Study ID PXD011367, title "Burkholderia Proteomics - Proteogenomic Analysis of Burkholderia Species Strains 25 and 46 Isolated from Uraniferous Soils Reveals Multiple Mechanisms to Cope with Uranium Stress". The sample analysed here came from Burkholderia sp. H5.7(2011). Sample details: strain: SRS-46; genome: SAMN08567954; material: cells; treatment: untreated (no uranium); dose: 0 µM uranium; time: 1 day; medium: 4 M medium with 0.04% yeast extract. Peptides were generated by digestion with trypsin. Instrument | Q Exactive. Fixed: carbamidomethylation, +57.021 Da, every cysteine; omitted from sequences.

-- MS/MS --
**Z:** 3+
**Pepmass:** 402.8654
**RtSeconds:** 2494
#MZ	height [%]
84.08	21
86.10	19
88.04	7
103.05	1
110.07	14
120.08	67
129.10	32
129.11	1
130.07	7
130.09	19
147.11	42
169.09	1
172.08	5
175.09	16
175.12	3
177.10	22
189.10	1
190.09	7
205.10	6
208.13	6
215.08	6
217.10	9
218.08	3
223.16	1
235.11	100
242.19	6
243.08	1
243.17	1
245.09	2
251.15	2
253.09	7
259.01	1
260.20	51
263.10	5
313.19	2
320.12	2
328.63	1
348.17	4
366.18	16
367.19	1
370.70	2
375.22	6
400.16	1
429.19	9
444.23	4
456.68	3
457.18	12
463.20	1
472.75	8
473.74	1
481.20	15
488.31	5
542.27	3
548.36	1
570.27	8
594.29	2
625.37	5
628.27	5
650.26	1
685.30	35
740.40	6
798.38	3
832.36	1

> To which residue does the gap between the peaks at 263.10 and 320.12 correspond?
The spacing comes out at 57.02. That corresponds to glycine (G), residue mass 57.02.

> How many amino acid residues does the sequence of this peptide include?
Residues: 10.

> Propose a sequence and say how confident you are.
DFGFDHIDIK (very high, 99%)

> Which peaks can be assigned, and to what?
m/z 147.11: y1
m/z 260.20: y2
m/z 375.22: y3
m/z 488.31: y4
m/z 625.37: y5
m/z 313.19: y5^2
m/z 740.40: y6
m/z 370.70: y6^2
m/z 444.23: y7^2
m/z 472.75: y8^2
m/z 263.10: b2
m/z 320.12: b3
m/z 832.36: b7
m/z 129.10: y1-H2O
m/z 130.09: y1-NH3
m/z 242.19: y2-H2O
m/z 243.17: y2-NH3
m/z 245.09: b2-H2O
m/z 88.04: a1
m/z 235.11: a2
m/z 177.10: internal FG-CO
m/z 205.10: internal FG
m/z 223.16: internal HI-CO
m/z 251.15: internal HI
m/z 253.09: internal DH
m/z 366.18: internal DHI
m/z 400.16: internal FDH
m/z 457.18: internal GFDH
m/z 481.20: internal DHID
m/z 84.08: immonium K-NH3
m/z 86.10: immonium L/I
m/z 110.07: immonium H
m/z 120.08: immonium F